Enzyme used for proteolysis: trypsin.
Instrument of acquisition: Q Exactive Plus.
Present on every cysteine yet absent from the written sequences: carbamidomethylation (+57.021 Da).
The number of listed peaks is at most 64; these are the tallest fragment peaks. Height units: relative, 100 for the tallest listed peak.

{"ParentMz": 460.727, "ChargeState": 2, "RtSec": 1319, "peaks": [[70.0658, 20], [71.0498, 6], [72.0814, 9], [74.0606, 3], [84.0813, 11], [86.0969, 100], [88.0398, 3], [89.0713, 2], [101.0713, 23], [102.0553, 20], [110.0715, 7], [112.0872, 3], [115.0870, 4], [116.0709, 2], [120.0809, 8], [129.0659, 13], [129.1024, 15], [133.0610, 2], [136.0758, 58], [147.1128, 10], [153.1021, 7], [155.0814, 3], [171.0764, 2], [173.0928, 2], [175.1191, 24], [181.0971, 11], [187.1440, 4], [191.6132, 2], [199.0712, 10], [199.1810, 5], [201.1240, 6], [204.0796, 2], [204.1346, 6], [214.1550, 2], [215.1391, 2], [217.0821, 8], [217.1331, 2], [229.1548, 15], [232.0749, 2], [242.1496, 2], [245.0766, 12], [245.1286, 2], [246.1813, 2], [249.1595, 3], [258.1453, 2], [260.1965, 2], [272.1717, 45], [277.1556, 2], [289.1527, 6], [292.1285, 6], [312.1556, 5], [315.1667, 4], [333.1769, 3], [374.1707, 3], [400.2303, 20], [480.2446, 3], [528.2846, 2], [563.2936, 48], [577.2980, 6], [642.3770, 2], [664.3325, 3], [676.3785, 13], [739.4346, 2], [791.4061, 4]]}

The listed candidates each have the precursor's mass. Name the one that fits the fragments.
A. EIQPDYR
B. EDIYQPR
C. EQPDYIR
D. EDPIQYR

EDIYQPR (B).

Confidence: 99%
Ion assignments: 70.07 -> imm P, 86.10 -> imm L/I, 88.04 -> imm D, 101.07 -> imm Q, 102.06 -> a1, 112.09 -> imm R-17, 136.08 -> imm Y, 175.12 -> y1, 217.08 -> a2, 245.08 -> b2, 249.16 -> internal-IY-28, 272.17 -> y2, 277.16 -> internal-IY, 292.13 -> internal-YQ, 400.23 -> y3, 563.29 -> y4, 676.38 -> y5, 791.41 -> y6